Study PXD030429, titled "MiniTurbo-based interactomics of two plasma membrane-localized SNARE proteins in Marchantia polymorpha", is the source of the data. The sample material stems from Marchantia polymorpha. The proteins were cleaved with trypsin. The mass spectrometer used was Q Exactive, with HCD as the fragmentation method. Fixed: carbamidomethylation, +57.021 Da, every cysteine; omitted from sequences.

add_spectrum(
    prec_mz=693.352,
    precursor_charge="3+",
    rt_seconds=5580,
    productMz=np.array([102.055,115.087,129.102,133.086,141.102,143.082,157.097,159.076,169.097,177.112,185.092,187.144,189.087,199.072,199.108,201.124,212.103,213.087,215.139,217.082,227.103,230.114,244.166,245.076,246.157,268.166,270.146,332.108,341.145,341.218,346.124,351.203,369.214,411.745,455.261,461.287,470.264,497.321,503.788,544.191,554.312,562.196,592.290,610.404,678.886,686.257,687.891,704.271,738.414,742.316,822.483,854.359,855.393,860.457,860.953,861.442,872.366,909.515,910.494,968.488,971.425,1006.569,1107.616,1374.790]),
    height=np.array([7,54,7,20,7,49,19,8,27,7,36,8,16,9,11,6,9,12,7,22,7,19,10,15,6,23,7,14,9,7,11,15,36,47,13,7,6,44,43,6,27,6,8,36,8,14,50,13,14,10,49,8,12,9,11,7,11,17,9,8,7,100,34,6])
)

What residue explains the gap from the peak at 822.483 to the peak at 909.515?
The gap amounts to 87.032; the matching residue is serine (S) at residue mass 87.032.

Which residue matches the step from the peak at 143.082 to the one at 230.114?
The spacing comes out at 87.032. That corresponds to serine (S), residue mass 87.032.

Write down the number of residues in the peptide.
It has 20 residues.

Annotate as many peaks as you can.
y2 +PK = 244.166 | y4 +PR = 497.321 | y5 +I = 610.404 | y7 +PD = 822.483 | y7++ = 411.745 | y8 +S = 909.515 | y8++ = 455.261 | y9 +P = 1006.569 | y9++ = 503.788 | y10 +T = 1107.616 | y10++ = 554.312 | y13++ +PAV = 687.891 | y14++ +T = 738.414 | y16++ +DE = 860.457 | y18++ +SE = 968.488 | b2 +AA = 143.082 | b3 +S = 230.114 | b7 = 704.271 | b9 +PA = 872.366 | b10 +V = 971.425 | y1-H2O = 129.102 | y13-H2O++ = 678.886 | b3-H2O = 212.103 | b4-H2O = 341.145 | b7-H2O = 686.257 | b9-H2O = 854.359 | a2 = 115.087 | int. PA-CO = 141.102 | int. PS-CO = 157.097 | int. AS = 159.076 | int. PA = 169.097 | int. PS = 185.092 | int. SE-CO = 189.087 | int. SE-H2O = 199.072 | int. TP = 199.108 | int. VT = 201.124 | int. PD = 213.087 | int. SE = 217.082 | int. ED = 245.076 | int. PAV = 268.166 | int. TPA = 270.146 | int. SED = 332.108 | int. DET = 346.124 | int. TPAV = 369.214 | E immonium = 102.055 | y16++ 13C = 860.953

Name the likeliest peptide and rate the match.
1. AASEDETPAVTPSPDIPRPK (0.99)

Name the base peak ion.
The signal at m/z 1006.569 corresponds to y9, namely the last 9 residues (PSPDIPRPK), charge 1+.

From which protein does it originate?
30S ribosomal protein S16, chloroplastic (AXG93_1175s1120, A0A176VP72), residues 65 to 84.

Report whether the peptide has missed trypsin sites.
The peptide contains none.